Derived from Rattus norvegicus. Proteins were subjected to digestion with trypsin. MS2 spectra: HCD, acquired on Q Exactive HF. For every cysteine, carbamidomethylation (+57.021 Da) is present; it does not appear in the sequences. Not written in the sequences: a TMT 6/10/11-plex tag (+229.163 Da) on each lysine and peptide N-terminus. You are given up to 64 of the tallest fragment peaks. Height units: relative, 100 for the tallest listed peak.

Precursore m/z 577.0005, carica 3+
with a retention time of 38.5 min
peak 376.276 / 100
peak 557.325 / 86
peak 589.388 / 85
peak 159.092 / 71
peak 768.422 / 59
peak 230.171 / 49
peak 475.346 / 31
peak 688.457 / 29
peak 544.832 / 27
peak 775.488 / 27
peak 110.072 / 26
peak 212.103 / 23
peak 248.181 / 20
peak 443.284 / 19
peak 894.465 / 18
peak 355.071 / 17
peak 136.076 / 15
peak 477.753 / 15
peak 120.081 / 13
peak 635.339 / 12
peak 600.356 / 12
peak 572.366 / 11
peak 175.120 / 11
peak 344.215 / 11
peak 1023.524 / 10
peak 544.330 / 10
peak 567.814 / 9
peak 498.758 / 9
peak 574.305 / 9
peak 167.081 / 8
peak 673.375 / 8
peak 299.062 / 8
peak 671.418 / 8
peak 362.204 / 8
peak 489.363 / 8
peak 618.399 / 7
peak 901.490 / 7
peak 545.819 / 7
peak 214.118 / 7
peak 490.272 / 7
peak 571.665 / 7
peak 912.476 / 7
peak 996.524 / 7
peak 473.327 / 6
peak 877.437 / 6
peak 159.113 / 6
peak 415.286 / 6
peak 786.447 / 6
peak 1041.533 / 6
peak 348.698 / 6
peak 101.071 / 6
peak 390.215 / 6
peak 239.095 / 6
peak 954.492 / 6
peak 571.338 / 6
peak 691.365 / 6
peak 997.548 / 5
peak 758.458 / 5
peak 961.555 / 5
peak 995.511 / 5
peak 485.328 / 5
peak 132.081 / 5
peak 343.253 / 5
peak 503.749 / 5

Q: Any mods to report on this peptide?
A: The answer is no.

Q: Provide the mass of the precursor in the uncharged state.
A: 1727.980 Da, from (m/z − 1.00728) × 3.

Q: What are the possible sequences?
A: NVNPNWSVNVK
ID confidence: confident, 99%

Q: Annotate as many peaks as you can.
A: y(1) +K at 376.276, y(2) +V at 475.346, y(3) +N at 589.388, y(4) +V at 688.457, y(5) +S at 775.488, b(1) +N at 344.215, b(2) +V at 443.284, b(3) +N at 557.325, b(5) +PN at 768.422, b(6) +W at 954.492, b(7) +S at 1041.533, y(3)-NH3 at 572.366, y(5)-NH3 at 758.458, y(9)-NH3(2+) at 635.339, b(7)-H2O at 1023.524, a(2) at 415.286, int(NP) at 212.103, int(VN) at 214.118, Imm-W at 159.092, cleaved tag at 230.171